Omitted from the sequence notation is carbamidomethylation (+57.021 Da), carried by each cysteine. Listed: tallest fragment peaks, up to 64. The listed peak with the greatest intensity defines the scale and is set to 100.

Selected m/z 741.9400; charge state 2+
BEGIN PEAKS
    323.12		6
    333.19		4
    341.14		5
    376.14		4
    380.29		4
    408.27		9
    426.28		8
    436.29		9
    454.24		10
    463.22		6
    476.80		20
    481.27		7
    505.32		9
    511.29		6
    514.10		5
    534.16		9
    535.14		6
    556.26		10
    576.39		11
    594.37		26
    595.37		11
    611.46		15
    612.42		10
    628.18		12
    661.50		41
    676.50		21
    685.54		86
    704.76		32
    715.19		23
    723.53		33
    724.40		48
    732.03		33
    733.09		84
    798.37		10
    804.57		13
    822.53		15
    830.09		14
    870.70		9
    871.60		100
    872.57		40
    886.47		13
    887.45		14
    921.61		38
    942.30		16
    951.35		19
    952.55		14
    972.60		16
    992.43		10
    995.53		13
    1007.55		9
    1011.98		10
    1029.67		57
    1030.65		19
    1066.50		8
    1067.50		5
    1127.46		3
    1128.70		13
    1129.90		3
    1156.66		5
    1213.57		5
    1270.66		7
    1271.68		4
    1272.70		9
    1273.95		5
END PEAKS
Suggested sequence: LPGSVGTPLPGVQVR(+6.02)
Match probability: 0.99
Alternative assignments: none
Modifications: a heavy SILAC label on R15
Calculated mass: 1481.8661 Da
Matched intensity: 51%
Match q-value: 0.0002
Protein match: Malonate--CoA ligase ACSF3, mitochondrial (ACSF3, Q4G176)
Taxon: Homo sapiens
Ion assignments:
871.60	y8+
685.54	y14++
733.09	prec-H2O++
1029.67	y10+
661.50	y6+
872.57	y8+ iso1
594.37	b7-H2O+
1030.65	y10+ iso1
972.60	y9+
822.53	b9+
1128.70	y11+
804.57	b9-H2O+
595.37	b7-H2O+ iso1
612.42	b7+
454.24	b5+
436.29	b5-H2O+
408.27	y3+
1272.70	y13+
426.28	a5+
511.29	b6+
1129.90	y11+ iso1

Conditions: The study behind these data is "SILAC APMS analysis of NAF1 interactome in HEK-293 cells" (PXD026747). Species of origin: Homo sapiens. Recorded for this sample: strain: Flp-In T-REx 293; material: cells; time: 3 h induction. Protein digestion was performed with trypsin. These spectra were measured on LTQ Orbitrap Elite. Fragments were measured at unit resolution, so match them within 0.5 m/z.